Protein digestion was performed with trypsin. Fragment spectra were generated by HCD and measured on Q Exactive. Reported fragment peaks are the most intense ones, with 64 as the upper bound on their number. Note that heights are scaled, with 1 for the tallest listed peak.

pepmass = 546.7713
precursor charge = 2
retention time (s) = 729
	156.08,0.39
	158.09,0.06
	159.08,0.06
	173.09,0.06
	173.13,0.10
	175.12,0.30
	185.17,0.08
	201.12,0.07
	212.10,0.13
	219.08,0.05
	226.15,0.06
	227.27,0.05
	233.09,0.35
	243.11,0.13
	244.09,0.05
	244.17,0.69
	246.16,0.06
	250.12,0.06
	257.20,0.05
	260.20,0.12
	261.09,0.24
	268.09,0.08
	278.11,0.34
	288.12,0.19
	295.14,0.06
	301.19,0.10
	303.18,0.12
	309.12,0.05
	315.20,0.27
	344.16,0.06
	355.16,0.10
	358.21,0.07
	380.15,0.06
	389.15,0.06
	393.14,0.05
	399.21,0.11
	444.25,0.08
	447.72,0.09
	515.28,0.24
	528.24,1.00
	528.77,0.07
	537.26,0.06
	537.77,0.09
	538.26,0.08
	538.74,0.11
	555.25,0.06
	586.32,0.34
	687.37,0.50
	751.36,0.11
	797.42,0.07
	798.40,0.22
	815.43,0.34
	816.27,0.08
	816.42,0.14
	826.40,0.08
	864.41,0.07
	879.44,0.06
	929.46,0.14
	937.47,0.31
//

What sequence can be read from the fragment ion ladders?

The 2+ precursor at m/z 546.7713 corresponds to a neutral mass of 1091.528 Da.

Series: y; read from: C-terminus; start: water plus a proton (19.018):
y2 244.17: +225.15 = a gap that fits K + P (order open)
y3 315.20: +71.03 = A
y4 444.25: +129.05 = E
y5 515.28: +71.03 = A
y6 586.32: +71.04 = A
y7 687.37: +101.05 = T
y8 815.43: +128.06 = Q
y9 929.46: +114.03 = N
Difference between MH+ and the last y ion: 163.08 = Y

Combined: YNQTAAEA<225.15>. These steps give only the mass of each gap.

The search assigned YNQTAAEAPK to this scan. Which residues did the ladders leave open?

225.15 = PK (calculated 225.148)
Total: 1091.525 Da calculated, 1091.528 Da from the precursor.

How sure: high
Peak assignments:
m/z 173.09: int TA
m/z 226.15: y2-H2O
m/z 243.11: int NQ
m/z 244.17: y2
m/z 250.12: a2
m/z 261.09: b2-NH3
m/z 278.11: b2
m/z 315.20: y3
m/z 344.16: int NQT
m/z 389.15: b3-NH3
m/z 399.21: y8-H2O(2+)
m/z 444.25: y4
m/z 515.28: y5
m/z 537.77: precursor-H2O(2+)
m/z 538.26: precursor-NH3(2+)
m/z 586.32: y6
m/z 687.37: y7
m/z 797.42: y8-H2O
m/z 798.40: y8-NH3
m/z 815.43: y8
m/z 929.46: y9